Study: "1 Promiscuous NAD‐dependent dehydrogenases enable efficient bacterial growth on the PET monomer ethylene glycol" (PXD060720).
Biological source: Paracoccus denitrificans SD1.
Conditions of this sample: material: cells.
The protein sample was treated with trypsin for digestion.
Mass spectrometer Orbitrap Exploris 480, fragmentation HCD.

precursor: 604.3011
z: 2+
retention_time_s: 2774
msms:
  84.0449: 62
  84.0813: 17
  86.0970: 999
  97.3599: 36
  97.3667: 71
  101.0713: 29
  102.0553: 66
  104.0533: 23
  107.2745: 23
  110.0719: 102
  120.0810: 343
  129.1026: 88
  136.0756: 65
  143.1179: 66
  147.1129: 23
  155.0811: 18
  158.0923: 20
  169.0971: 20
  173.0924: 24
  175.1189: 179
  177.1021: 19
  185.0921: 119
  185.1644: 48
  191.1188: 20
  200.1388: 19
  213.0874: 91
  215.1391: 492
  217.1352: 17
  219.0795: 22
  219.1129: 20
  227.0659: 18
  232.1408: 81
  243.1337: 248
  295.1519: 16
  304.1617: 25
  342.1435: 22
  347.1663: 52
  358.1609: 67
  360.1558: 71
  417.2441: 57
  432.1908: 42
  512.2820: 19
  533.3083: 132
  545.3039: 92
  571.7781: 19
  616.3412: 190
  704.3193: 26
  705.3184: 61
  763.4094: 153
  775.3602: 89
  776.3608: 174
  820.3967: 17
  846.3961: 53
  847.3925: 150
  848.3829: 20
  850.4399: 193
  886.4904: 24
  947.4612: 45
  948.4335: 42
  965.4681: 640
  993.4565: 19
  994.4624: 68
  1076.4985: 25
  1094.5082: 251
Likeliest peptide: IEDSFAQLER
Probability correct: 99%
Modifications: none
Calculated monoisotopic mass: 1206.5881 Da
Intensity explained: 67%
Bond coverage: 9 of 9
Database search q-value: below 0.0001
Protein: Putative chromosome segregation SMC protein (Pden_1524, A1B280)
Location: 437-446
Species: Paracoccus denitrificans
Precursor neutral mass: 1206.588 Da
Peak assignments: E-H2O immonium 84.0449 | L/I immonium 86.0970 | Q immonium 101.0713 | E immonium 102.0553 | F immonium 120.0810 | y1-NH3 158.0923 | y1 175.1189 | int(FA-CO) 191.1188 | a2 215.1391 | int(FA) 219.1129 | b2 243.1337 | y2 304.1617 | b3 358.1609 | y3 417.2441 | y4 545.3039 | y5 616.3412 | y6 763.4094 | y7 850.4399 | y8-H2O 947.4612 | y8-NH3 948.4335 | y8 965.4681 | y9-H2O 1076.4985 | y9 1094.5082
Probably mixed in: DPFAAELDDGR, 2+, precursor 603.27. Ions: b2 213.0874 | y2 232.1408 | y3 347.1663 | b3 360.1558 | y6 704.3193 | y7 775.3602 | y8 846.3961 | y9 993.4565